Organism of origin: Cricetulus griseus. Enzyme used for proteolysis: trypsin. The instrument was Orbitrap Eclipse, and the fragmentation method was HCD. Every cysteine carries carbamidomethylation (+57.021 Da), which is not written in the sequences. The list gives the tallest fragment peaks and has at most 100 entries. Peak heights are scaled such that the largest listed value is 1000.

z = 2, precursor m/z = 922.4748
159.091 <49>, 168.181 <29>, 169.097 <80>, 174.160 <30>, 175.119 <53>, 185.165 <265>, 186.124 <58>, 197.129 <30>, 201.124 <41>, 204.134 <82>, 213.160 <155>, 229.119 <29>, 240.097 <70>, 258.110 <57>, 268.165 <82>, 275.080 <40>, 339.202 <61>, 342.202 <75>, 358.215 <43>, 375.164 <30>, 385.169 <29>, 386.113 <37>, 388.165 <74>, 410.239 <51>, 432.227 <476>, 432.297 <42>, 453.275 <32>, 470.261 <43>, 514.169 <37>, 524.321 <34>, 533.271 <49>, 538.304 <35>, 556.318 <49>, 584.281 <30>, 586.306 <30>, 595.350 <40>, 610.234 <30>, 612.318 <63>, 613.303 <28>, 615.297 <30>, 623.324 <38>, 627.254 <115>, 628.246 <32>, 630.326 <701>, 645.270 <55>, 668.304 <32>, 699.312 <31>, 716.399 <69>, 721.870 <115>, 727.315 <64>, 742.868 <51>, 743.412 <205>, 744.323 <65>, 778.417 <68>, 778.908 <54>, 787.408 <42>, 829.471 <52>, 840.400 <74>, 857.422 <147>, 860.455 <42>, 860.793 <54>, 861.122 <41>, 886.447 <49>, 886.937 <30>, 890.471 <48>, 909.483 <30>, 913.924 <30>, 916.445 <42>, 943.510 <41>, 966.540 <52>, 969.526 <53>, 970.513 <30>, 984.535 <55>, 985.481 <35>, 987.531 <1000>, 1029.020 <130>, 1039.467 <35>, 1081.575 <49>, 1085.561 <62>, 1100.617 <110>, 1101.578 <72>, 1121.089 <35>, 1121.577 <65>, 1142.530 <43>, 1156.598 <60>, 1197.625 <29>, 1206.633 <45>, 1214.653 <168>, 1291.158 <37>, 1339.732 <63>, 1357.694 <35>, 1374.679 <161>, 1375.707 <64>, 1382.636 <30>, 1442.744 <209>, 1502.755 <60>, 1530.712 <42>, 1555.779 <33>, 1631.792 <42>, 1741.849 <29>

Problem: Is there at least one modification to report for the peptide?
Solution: Modifications to report: none.

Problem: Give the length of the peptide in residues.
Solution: Number of residues: 16.

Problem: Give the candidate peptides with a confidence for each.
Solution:
1. LVEQCNLPFLPTPMGK (99%)

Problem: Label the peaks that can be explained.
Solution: y9 at 987.531; y6 at 630.326; y4 at 432.227; a2 at 185.165; y7 at 743.412; y11 at 1214.653; y12 at 1374.679; b2 at 213.160; b7 at 857.422; y10 at 1100.617; y2 at 204.134; b3 at 342.202; b7-NH3 at 840.400; internal CNL at 388.165; internal EQ-H2O at 240.097; b6 at 744.323; b6-NH3 at 727.315; y6-H2O at 612.318; y13 at 1502.755; y2-H2O at 186.124; internal EQ at 258.110; y9-H2O at 969.526; y13-H2O(2+) at 742.868; y5 at 533.271; y8 at 890.471; b4 at 470.261; y14 at 1631.792; internal VE-CO at 201.124; internal CN at 275.080; y9-NH3 at 970.513; y11-NH3 at 1197.625; internal VE at 229.119; y6-NH3 at 613.303

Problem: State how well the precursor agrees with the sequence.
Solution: With a calculated m/z of 922.4759, the error comes to -1.2 ppm.

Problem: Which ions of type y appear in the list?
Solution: y2, y4, y5, y6, y7, y8, y9, y10, y11, y12, y13 and y14.

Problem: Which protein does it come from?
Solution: 2-hydroxyacyl-CoA lyase 1 (Hacl1, A0A9J7F2L4), residues 233 to 248.